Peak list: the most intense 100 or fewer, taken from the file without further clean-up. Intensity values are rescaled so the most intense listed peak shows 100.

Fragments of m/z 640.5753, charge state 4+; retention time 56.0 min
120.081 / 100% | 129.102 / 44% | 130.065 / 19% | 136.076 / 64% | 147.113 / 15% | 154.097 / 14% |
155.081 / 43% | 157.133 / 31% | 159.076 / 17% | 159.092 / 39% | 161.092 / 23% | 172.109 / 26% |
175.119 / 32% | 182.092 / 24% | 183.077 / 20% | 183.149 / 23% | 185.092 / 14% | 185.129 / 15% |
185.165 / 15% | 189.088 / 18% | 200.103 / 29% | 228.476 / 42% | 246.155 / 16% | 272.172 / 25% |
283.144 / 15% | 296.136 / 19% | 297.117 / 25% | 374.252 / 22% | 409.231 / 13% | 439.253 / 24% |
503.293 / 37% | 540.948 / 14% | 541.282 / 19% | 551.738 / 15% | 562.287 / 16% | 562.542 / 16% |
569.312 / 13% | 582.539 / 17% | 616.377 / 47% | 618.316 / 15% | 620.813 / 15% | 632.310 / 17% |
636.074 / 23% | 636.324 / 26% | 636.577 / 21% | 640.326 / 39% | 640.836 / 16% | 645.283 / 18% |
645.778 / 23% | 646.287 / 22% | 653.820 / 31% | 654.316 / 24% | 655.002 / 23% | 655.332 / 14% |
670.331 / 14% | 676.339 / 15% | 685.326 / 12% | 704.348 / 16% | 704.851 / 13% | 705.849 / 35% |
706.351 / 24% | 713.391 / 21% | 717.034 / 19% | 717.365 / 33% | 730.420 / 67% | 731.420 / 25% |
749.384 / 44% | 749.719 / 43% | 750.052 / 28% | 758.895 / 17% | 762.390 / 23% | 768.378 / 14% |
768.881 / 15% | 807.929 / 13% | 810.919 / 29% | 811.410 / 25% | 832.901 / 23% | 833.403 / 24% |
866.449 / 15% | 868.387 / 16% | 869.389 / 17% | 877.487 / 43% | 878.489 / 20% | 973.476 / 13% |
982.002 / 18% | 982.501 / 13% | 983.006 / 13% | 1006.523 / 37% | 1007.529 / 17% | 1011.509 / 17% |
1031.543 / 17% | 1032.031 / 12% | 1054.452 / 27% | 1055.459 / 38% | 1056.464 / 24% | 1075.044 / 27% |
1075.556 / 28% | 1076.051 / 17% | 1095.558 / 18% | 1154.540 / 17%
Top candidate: QANPSVLERDVDTQEFNLEKAR, probability 0.99
Modified residues: none | Monoisotopic mass: 2558.2725 Da | Mass error: -0.2 ppm | Explained intensity: 52% | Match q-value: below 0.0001 | Protein match: 40S small subunit processome assembly factor 1 (FSAF1, Q8NDD1) | Neutral mass: 2558.272 Da
Peak annotations: 120.081 Imm-F; 730.420 y6; 616.377 y5; 749.384 y19+++; 749.719 y19+++ isotope; 877.487 y7; 1006.523 y8; 503.293 y4; 717.365 y18+++ isotope; 175.119 y1; 653.820 b12-H2O++; 200.103 b2; 750.052 y19+++ 2nd isotope; 1075.044 y18++; 636.324 prec-NH3++++; 172.109 a2; 731.420 y6 isotope; 297.117 b3-NH3; 833.403 b15-H2O++ isotope; 182.092 b2-H2O; 439.253 y7++; 654.316 b12-H2O++ isotope; 655.002 y16+++; 832.901 b15-H2O++; 636.074 prec-H2O++++; 374.252 y3; 713.391 y6-NH3; 636.577 prec-NH3++++ isotope; 183.077 b2-NH3; 878.489 y7 isotope; 296.136 b3-H2O; 717.034 y18+++; 982.002 y16++; 1031.543 y17++; 1007.529 y8 isotope; 704.348 b13-H2O++; 562.287 y19++++; 562.542 y19++++ isotope; 246.155 y2; 618.316 y10++; 768.881 b14-H2O++ isotope; 655.332 y16+++ isotope; 185.092 internal PS; 768.378 b14-H2O++; 982.501 y16++ isotope; 973.476 y16-NH3++; 983.006 y16++ 2nd isotope; 704.851 b13-H2O++ isotope

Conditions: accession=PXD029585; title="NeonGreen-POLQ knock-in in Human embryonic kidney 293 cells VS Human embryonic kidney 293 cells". In terms of species, the sample is from Homo sapiens. Recorded for this sample: strain: HEK-293T; material: nuclear extract; extract: mNeonGreen-Trap immunoprecipitation. Digested with trypsin. Spectra were acquired by HCD fragmentation; the instrument was Orbitrap Exploris 480.